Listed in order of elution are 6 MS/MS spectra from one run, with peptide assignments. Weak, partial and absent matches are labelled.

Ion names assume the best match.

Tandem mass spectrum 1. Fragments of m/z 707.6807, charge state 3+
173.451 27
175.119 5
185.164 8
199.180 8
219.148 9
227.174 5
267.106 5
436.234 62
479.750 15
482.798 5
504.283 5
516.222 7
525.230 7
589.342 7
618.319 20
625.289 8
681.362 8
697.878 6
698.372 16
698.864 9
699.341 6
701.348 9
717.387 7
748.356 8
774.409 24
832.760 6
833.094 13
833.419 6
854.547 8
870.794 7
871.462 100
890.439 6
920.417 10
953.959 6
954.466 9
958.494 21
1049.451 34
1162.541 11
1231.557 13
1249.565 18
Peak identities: 175.119 -> y1 | 618.319 -> y5 | 717.387 -> y6 | 774.409 -> y7 | 871.462 -> y8 | 436.234 -> y8^2+ | 958.494 -> y9 | 479.750 -> y9^2+ | 748.356 -> b6 | 920.417 -> b8 | 1049.451 -> b9 | 525.230 -> b9^2+ | 1162.541 -> b10 | 1249.565 -> b11 | 625.289 -> b11^2+ | 516.222 -> b9-H2O^2+ | 1231.557 -> b11-H2O | 219.148 -> a2 | 701.348 -> prec-H2O^3+
Matches:
* VFTREN(+0.98)GDELSPGVNETVR as its M+1 isotope (0.90)
Modified residues: deamidation on N6
Elemental formula: C89H142N26O34

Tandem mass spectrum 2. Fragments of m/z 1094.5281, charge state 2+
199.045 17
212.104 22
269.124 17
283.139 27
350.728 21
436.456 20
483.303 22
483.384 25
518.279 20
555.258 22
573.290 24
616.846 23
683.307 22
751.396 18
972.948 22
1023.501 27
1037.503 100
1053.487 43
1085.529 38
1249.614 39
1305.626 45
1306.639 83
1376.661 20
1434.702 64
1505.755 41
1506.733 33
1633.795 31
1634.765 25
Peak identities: 1305.626 -> y13 | 1376.661 -> y14 | 212.104 -> b2 | 269.124 -> b3 | 555.258 -> b7 | 683.307 -> b9 | 1085.529 -> prec-NH3^2+ | 283.139 -> internal-PGAG | 1306.639 -> y13 isotope
Matches:
* NPGAGSAGAAGAGPESAAAFEIASR as its M+1 isotope (0.85)
* something else (0.15)
Modified residues: none
Elemental formula: C91H143N29O34
Protein match: Methionine synthase (CLOSTASPAR_04313, C0D4W7)
Organism: [Clostridium] asparagiforme

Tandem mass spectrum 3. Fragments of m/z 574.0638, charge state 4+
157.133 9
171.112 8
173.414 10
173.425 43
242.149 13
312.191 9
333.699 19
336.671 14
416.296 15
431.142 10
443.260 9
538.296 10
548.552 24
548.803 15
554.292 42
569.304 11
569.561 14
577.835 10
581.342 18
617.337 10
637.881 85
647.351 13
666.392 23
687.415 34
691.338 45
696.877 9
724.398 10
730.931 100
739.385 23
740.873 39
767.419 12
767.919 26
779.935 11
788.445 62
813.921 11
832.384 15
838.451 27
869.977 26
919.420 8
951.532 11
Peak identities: 416.296 -> y3 | 666.392 -> y5 | 333.699 -> y5^2+ | 581.342 -> y9^2+ | 637.881 -> y10^2+ | 687.415 -> y11^2+ | 730.931 -> y12^2+ | 788.445 -> y13^2+ | 869.977 -> y14^2+ | 548.552 -> y18^4+ | 312.191 -> b3 | 554.292 -> b5 | 832.384 -> b7 | 919.420 -> b8 | 813.921 -> b14^2+ | 779.935 -> y13-NH3^2+ | 171.112 -> a2 | 569.561 -> prec-NH3^4+ | 548.803 -> y18^4+ isotope
Matches:
* TPLNQYDSVIRPLESYLRK as its M+1 isotope (0.98)
Modified residues: none
Elemental formula: C103H166N28O31
Protein match: Oleate hydratase (WMQ36_01960, A0ABV1D015)
Organism: Enterocloster hominis

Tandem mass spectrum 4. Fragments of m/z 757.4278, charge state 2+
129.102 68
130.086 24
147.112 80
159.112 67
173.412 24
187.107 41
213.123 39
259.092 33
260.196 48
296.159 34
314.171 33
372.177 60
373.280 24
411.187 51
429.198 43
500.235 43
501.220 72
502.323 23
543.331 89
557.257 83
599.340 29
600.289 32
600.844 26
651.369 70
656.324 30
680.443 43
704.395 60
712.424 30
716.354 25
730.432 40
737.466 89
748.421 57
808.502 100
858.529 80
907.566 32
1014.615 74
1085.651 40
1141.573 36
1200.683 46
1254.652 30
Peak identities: 147.112 -> y1 | 260.196 -> y2 | 373.280 -> y3 | 502.323 -> y4 | 730.432 -> y6 | 858.529 -> y7 | 1014.615 -> y9 | 1085.651 -> y10 | 543.331 -> y10^2+ | 1200.683 -> y11 | 600.844 -> y11^2+ | 651.369 -> y12^2+ | 213.123 -> b2 | 314.171 -> b3 | 429.198 -> b4 | 500.235 -> b5 | 557.257 -> b6 | 656.324 -> b7 | 1141.573 -> b11 | 1254.652 -> b12 | 129.102 -> y1-H2O | 130.086 -> y1-NH3 | 712.424 -> y6-H2O | 296.159 -> b3-H2O | 411.187 -> b4-H2O | 748.421 -> prec-H2O^2+ | 259.092 -> internal-EE | 372.177 -> internal-EEL
Matches:
* (+27.99)-ALTDAGVKVEELLK (0.90)
Modified residues: formylation on the N-terminus
Elemental formula: C67H116N16O23
Protein match: D-galactose/methyl-galactoside binding periplasmic protein MglB (CLOSTASPAR_03035, C0D198)
Organism: [Clostridium] asparagiforme

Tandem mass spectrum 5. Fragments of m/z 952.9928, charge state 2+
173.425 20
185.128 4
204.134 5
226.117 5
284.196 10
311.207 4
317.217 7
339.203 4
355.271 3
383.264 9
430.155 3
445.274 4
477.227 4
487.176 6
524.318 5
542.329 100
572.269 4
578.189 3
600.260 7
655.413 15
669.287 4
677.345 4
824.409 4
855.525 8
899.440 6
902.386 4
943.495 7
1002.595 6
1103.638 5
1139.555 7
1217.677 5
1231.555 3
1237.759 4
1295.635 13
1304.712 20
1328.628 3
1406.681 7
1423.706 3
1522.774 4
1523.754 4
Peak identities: 204.134 -> y2 | 317.217 -> y3 | 445.274 -> y5 | 542.329 -> y6 | 655.413 -> y7 | 855.525 -> y9 | 1002.595 -> y10 | 1103.638 -> y11 | 1217.677 -> y12 | 1304.712 -> y13 | 430.155 -> b4 | 487.176 -> b5 | 600.260 -> b6 | 902.386 -> b9 | 669.287 -> b7-H2O | 1231.555 -> b12-H2O | 572.269 -> a6 | 943.495 -> prec-H2O^2+ | 185.128 -> internal-AL | 226.117 -> internal-PGA | 339.203 -> internal-IPGA
Matches:
* DAQDGISNTFSIIPGALGK as its M+1 isotope (0.99)
Modified residues: none
Elemental formula: C83H134N22O29

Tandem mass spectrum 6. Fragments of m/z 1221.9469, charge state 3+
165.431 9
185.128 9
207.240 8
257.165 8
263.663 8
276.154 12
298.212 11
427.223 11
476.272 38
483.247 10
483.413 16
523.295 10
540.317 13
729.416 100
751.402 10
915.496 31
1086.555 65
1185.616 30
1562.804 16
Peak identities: 276.154 -> y2 | 476.272 -> y4 | 729.416 -> y7 | 915.496 -> y8 | 1086.555 -> y10 | 1185.616 -> y11 | 185.128 -> b2 | 298.212 -> b3 | 540.317 -> b6 | 751.402 -> b8 | 523.295 -> b6-NH3
Matches:
* IALAGNPNC[+58.0055]GKTTLFNGLTGSNQFVGNWPGVTVEK as its M+1 isotope (0.80)
* IALAGNPNC[+58.0055]GKTTLFN[+0.9840]GLTGSNQFVGNWPGVTVEK (0.05)
* something else (0.15)
Either deamidation, or the instrument picked a heavier isotope.

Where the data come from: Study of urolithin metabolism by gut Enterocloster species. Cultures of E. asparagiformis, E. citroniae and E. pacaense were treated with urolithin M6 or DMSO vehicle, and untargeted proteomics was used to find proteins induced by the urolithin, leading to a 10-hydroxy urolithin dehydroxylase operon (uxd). Anaerobic cultures treated 4 h with 50 µM urolithin M6 or DMSO; cells pelleted, PBS-washed, sonicated in Tris/NaCl lysis buffer with protease inhibitors; soluble proteins analysed by untargeted LC-MS/MS on an Orbitrap Fusion. Sample details: material: cell lysate; treatment: vehicle (DMSO); time: 4 h. For digestion, trypsin was used. Measured on Orbitrap Fusion.